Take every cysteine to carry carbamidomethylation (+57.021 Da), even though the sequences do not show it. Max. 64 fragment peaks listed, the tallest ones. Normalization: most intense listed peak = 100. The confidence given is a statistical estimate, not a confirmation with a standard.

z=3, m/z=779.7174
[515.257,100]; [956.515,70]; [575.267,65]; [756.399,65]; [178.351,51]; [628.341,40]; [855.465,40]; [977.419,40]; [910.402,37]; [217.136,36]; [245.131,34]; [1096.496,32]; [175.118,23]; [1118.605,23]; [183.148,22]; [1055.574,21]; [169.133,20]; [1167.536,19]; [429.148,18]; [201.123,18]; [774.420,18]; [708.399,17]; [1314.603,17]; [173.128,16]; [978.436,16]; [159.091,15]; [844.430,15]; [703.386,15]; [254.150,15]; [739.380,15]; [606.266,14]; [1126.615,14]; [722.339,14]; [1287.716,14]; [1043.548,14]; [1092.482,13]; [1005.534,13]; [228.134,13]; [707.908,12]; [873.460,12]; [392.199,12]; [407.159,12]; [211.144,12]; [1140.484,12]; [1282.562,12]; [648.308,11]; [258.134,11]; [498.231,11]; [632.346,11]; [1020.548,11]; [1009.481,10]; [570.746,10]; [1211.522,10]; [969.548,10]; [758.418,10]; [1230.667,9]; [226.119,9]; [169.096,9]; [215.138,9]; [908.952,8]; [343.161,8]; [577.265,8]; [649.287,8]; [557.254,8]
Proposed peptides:
- (carb)-FKEEDGIDYAAVTVQLPGGER [0.35]
- FK(carb)EEDGIDYAAVTVQLPGGER [0.10]
Peak assignments under the best match: 175.12 -> y(1) | 258.13 -> y(5)++ | 498.23 -> y(5)-NH3 | 515.26 -> y(5) | 570.75 -> b(9)++ | 577.27 -> b(4) | 606.27 -> b(10)++ | 628.34 -> y(6) | 739.38 -> y(7)-NH3 | 756.40 -> y(7) | 855.47 -> y(8) | 956.52 -> y(9) | 977.42 -> b(8) | 1055.57 -> y(10) | 1126.62 -> y(11) | 1140.48 -> b(9) | 1211.52 -> b(10) | 1282.56 -> b(11)

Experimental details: Biological source: Arabidopsis thaliana. Sample details: material: whole seedlings; time: 11 days old. Digest: trypsin. Note that the data were acquired on Orbitrap Fusion Lumos with HCD fragmentation.